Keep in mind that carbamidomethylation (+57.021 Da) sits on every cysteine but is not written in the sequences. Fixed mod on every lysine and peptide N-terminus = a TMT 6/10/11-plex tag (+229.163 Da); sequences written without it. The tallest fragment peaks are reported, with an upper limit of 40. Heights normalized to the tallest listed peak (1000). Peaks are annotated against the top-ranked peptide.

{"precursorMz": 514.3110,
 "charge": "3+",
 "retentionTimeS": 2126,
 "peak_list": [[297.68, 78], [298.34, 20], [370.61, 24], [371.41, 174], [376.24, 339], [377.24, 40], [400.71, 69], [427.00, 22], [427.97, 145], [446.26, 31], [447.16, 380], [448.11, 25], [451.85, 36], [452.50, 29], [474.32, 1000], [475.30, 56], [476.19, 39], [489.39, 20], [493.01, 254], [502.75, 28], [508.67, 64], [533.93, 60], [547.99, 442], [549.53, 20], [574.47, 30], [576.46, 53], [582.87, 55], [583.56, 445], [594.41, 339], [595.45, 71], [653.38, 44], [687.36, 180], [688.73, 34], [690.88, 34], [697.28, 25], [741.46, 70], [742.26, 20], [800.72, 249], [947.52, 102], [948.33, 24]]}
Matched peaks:
376.24: y(1)
447.16: y(2)
594.41: y(3)
297.68: y(3)²⁺
741.46: y(4)
371.41: y(4)²⁺
427.97: y(5)²⁺
549.53: y(8)²⁺
687.36: b(5)
800.72: b(6)
400.71: b(6)²⁺
947.52: b(7)
474.32: b(7)²⁺
547.99: b(8)²⁺
583.56: b(9)²⁺
377.24: y(1) isotope
448.11: y(2) isotope
595.45: y(3) isotope
742.26: y(4) isotope
948.33: b(7) isotope
Interpretation: LTSGVLM[Oxidation]FAK [99%]
Chemical formula: C65[13C]8H123N13[15N]2O18S; Precursor error: +0.7 ppm; Explained intensity: 81%; Bonds covered: 6 of 9; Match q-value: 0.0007; Organism: Homo sapiens; Observed mass: 1539.911 Da; Stretches of unproven order: L1-T2, S3-V5

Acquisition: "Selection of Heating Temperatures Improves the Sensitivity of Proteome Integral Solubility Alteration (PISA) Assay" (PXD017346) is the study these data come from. The analysed material came from Homo sapiens. The study evaluates how the choice of heating temperatures affects the sensitivity of the proteome integral solubility alteration (PISA) thermal shift assay. Human cell line lysate was treated with a ligand (here 10 mM NAD) or control, heated at selected temperatures (52 and 54 °C), and the soluble fractions were compared by TMT-based quantitative proteomics. The sample: material: cell line lysate. Enzyme used for proteolysis: trypsin. Measured on Orbitrap Fusion (CID). Low-resolution MS/MS; allow 0.5 m/z on fragment masses.